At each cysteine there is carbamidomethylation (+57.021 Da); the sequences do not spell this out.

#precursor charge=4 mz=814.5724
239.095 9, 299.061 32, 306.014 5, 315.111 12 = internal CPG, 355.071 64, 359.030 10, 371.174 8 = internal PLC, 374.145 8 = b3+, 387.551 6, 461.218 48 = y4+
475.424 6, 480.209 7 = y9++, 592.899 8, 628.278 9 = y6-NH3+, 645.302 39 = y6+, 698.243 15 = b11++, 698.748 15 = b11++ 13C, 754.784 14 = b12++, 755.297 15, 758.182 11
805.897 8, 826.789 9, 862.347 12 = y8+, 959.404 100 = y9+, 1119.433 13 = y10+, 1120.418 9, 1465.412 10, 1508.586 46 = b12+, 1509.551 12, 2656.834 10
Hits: {"CNVCECHSGYQLPLCQECPGCPSPCGK at M+1": "very likely"}
Mods: only the fixed ones | Chemical formula: C129H200N40O45S7 | Calculated monoisotopic mass: 3253.2636 Da | Bonds covered: 8 of 26 | Measured neutral mass: 3254.260 Da (M+1 peak)

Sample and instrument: The sample was obtained from Homo sapiens. Extracellular vesicles isolated from macrophage culture supernatants, digested and analysed by LC-MS/MS on a Q Exactive. Sample details: material: extracellular vesicles from monocyte-derived macrophages. enzyme=trypsin. Fragmentation | HCD.